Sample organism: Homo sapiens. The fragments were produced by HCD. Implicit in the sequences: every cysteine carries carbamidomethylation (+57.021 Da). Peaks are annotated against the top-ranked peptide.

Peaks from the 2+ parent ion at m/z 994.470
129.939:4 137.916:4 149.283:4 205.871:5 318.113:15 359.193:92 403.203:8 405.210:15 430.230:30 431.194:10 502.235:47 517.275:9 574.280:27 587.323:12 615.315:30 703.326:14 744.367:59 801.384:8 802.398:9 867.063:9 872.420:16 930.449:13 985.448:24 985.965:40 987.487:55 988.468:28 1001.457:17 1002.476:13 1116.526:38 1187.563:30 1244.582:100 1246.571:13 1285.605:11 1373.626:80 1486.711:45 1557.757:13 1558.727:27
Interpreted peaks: 359.193 (y3) | 430.230 (y4) | 574.280 (y6) | 703.326 (y7) | 802.398 (y8) | 930.449 (y9) | 987.487 (y10) | 1116.526 (y11) | 1187.563 (y12) | 1244.582 (y13) | 1373.626 (y14) | 1486.711 (y15) | 1557.757 (y16) | 318.113 (b3) | 431.194 (b4) | 502.235 (b5) | 615.315 (b6) | 744.367 (b7) | 801.384 (b8) | 872.420 (b9) | 1001.457 (b10) | 1285.605 (b13) | 1558.727 (b16) | 403.203 (a4) | 587.323 (a6) | 985.448 (prec-H2O^2) | 985.965 (prec-NH3^2)
ID: MGELALEGAEGQVEGSAPDK (prob. 99%)
Modifications: none
Taxon: Homo sapiens
Residues whose order the peaks leave open: M1-E3, G15-S16, P18-K20